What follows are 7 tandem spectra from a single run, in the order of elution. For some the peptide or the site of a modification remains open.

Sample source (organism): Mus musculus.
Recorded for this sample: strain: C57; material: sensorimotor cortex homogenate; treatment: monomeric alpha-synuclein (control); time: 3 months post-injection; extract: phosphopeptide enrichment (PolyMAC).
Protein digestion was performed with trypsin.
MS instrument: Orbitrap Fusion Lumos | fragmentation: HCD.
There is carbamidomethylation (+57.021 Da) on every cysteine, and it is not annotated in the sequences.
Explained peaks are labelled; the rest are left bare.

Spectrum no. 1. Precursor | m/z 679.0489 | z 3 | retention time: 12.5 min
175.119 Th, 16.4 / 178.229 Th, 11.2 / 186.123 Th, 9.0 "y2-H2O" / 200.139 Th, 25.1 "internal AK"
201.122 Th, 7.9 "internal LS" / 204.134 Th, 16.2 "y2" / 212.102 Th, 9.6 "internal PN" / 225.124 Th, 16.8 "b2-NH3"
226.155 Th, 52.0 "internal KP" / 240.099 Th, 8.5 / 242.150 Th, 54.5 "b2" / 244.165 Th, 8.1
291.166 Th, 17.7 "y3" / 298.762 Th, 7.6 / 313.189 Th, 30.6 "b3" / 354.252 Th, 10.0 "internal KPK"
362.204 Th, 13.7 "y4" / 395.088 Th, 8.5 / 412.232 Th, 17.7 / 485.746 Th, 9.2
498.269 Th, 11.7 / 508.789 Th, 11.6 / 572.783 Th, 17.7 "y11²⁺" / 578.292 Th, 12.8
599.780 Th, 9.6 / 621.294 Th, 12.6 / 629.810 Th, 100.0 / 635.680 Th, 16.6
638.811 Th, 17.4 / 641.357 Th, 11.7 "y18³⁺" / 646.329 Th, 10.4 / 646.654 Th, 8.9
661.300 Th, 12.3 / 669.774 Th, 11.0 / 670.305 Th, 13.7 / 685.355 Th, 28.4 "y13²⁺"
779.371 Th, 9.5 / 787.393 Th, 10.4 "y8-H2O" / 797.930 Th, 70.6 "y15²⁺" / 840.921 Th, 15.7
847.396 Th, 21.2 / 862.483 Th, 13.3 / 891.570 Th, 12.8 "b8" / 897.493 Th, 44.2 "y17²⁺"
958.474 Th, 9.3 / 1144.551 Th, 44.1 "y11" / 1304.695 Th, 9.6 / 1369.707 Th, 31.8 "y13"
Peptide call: IQAKPKPKPNQNLSEASGK
Probability: 90%
Alternatives: none

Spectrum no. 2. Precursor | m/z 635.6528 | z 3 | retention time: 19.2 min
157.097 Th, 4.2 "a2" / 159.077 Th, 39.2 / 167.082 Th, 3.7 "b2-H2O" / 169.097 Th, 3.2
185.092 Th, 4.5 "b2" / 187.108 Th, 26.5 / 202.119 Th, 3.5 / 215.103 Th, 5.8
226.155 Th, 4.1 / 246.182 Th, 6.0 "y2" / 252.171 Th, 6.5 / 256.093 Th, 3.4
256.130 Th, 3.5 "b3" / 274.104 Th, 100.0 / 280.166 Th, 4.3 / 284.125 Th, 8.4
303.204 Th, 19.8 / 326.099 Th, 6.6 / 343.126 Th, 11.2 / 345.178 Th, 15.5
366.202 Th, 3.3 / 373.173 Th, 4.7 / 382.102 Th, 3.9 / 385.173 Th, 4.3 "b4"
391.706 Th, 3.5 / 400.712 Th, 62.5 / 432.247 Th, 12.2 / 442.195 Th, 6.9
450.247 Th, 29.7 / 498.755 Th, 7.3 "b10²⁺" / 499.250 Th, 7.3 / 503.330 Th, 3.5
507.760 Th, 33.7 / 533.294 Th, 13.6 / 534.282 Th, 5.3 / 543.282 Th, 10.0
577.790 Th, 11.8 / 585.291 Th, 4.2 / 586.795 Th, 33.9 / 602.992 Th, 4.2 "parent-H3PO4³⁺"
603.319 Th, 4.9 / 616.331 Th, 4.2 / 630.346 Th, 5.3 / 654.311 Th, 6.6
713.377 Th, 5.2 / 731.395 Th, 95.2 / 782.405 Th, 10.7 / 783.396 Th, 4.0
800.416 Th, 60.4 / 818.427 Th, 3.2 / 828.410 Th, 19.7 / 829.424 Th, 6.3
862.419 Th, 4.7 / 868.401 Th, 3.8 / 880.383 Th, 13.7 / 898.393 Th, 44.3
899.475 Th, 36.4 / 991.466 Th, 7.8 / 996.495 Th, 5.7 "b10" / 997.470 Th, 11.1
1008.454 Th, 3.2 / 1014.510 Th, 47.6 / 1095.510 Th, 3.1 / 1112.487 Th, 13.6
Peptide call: SPAEVKSPAEAKS(ph)PAEVK
Probability: 80%
Alternatives: SPAEVKS(ph)PAEAKSPAEVK, 10%

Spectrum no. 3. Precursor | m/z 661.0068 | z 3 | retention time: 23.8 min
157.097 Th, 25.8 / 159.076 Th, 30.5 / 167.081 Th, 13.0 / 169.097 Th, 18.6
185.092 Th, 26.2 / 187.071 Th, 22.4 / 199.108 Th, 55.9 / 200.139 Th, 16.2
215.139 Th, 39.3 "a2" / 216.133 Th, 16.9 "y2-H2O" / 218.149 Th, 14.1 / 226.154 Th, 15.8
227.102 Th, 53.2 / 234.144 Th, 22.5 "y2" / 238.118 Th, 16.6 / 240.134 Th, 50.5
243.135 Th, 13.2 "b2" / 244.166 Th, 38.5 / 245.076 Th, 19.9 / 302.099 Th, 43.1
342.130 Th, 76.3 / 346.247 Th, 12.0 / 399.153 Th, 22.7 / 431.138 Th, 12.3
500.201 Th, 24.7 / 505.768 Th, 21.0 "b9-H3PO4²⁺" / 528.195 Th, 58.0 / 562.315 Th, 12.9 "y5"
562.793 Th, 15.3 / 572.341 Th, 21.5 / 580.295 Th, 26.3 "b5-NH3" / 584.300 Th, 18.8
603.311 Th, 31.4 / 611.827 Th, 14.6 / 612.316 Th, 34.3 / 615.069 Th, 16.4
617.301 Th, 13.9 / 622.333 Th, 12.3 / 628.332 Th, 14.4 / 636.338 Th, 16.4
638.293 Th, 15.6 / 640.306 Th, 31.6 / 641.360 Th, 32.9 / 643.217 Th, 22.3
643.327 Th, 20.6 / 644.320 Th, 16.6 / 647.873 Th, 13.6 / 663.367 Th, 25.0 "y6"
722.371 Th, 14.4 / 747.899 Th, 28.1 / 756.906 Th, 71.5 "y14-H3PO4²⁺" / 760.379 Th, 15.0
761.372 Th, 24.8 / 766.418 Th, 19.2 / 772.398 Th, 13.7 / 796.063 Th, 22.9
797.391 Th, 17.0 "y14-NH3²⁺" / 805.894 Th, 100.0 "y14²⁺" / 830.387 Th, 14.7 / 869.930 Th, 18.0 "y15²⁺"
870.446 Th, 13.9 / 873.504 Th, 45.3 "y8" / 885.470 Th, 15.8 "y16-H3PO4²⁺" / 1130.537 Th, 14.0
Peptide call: LEKPETRSS(ph)PITVQTSK
Probability: 70%
Alternatives: LEKPETRS(ph)SPITVQTSK, 15%

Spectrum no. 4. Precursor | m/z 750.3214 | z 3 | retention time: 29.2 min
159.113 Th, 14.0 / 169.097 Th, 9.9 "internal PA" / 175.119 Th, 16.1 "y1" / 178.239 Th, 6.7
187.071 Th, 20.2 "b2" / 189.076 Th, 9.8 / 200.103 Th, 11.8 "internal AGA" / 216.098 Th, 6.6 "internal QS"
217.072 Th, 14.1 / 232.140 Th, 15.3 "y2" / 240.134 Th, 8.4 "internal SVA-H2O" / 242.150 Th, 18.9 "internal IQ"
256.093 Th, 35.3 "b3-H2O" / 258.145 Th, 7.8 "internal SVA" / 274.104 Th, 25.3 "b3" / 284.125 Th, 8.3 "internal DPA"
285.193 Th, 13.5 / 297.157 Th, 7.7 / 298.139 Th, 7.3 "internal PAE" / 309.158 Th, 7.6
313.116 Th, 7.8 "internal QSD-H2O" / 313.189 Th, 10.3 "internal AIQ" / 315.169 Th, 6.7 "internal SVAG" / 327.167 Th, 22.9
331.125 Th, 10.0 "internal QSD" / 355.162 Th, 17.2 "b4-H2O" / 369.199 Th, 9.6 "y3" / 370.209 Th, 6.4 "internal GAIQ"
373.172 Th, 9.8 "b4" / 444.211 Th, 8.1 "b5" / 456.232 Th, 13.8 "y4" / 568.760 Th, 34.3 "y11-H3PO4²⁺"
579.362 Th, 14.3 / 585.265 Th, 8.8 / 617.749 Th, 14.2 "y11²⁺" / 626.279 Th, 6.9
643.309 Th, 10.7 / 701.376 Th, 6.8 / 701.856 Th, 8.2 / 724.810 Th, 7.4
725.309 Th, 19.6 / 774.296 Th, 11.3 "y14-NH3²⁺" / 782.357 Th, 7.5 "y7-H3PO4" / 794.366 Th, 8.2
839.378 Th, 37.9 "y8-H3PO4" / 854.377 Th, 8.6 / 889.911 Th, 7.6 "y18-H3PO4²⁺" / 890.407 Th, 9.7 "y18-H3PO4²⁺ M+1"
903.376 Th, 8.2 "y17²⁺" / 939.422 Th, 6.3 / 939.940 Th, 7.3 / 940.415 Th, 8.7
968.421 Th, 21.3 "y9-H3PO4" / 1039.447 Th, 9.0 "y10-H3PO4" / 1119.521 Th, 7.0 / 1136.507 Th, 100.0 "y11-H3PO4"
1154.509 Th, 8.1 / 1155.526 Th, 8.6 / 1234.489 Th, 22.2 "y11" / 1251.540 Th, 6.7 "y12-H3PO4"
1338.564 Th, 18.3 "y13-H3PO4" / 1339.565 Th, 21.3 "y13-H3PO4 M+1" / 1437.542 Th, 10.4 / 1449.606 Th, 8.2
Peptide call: ADSVAGAIQSDPAEGS(ph)QESHGR
Probability: 99%
Alternatives: none

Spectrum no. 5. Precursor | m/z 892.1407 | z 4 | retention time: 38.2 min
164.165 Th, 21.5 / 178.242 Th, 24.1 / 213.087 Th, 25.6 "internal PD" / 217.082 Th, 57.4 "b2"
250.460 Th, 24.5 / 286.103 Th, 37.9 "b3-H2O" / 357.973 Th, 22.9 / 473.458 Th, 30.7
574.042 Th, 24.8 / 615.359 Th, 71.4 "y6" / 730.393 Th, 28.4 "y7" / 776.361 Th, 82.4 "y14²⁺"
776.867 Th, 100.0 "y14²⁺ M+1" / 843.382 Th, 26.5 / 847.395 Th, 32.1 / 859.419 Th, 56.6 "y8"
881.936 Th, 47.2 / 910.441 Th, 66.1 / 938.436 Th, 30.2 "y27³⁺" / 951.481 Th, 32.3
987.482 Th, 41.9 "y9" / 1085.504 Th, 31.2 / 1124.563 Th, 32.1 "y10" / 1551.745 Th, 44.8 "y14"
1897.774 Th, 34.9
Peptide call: TDSFSNTASSPDATS(ph)PTGPLPSDQHQEDSGKAPR
Probability: 20%
Alternatives: TDSFSNTASS(ph)PDATSPTGPLPSDQHQEDSGKAPR, 15%; TDS(ph)FSNTASSPDATSPTGPLPSDQHQEDSGKAPR, 5%

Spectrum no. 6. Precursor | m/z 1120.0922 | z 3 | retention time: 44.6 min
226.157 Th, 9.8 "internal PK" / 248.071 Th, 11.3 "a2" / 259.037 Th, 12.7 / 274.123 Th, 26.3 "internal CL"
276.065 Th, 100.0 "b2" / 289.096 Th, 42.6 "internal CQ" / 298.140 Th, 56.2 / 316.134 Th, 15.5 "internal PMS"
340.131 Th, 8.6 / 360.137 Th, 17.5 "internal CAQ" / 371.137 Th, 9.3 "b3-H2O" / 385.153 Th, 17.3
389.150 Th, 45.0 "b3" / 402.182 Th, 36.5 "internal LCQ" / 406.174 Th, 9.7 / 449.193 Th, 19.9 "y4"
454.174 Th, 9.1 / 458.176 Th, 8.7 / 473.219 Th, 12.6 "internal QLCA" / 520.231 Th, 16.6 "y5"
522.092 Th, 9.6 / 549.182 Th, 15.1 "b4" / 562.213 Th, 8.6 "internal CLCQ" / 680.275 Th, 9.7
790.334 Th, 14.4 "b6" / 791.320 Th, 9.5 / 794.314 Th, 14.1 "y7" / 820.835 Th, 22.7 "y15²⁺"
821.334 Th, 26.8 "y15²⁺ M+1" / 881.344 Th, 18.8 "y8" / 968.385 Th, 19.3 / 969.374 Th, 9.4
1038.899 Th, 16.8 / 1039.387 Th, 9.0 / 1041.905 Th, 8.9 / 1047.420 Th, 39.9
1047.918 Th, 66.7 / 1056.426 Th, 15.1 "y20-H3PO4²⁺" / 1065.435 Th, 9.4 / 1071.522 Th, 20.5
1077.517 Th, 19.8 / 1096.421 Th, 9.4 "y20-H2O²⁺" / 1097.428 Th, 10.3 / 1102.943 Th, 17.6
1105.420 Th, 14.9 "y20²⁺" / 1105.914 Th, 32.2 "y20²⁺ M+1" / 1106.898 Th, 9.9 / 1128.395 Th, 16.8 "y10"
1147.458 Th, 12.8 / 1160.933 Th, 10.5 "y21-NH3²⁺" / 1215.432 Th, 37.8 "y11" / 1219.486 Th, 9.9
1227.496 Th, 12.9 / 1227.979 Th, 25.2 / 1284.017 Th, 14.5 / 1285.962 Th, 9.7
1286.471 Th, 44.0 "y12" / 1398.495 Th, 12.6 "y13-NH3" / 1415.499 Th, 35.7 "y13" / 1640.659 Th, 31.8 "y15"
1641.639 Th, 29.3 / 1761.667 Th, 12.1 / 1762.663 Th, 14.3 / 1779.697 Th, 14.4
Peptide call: DCLCQLCAQPMSSS(ph)PKEASCSSNCAGCGR
Probability: 65%
Alternatives: DCLCQLCAQPMS(ph)SSPKEASCSSNCAGCGR, 20%; DCLCQLCAQPMSS(ph)SPKEASCSSNCAGCGR, 15%

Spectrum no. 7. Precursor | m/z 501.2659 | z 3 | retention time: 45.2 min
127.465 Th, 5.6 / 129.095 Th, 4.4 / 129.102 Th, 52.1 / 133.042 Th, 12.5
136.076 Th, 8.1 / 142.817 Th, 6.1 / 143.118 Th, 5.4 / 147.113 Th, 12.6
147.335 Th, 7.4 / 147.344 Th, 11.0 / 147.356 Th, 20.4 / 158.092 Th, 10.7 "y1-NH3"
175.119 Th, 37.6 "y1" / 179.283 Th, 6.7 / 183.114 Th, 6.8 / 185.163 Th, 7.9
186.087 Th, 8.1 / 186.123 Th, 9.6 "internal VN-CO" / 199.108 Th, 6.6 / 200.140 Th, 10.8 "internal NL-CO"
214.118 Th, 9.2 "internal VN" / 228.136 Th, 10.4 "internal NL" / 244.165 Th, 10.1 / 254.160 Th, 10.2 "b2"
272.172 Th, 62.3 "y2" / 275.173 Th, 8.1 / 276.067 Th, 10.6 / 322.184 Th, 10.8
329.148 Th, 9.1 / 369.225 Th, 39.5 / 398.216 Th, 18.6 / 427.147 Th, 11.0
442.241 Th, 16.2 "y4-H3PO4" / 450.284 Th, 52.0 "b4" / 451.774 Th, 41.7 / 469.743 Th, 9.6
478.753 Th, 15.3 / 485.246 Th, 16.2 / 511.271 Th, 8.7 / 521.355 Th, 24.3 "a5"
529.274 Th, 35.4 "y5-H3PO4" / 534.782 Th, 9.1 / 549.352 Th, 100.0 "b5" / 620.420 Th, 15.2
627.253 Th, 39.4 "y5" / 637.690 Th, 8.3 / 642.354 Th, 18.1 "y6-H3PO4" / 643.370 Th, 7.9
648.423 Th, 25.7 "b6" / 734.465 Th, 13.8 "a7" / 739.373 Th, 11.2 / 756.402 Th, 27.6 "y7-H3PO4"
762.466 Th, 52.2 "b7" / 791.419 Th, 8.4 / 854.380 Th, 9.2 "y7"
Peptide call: RPPVVVNLSTS(ph)PR
Probability: 80%
Alternatives: RPPVVVNLST(ph)SPR, 5%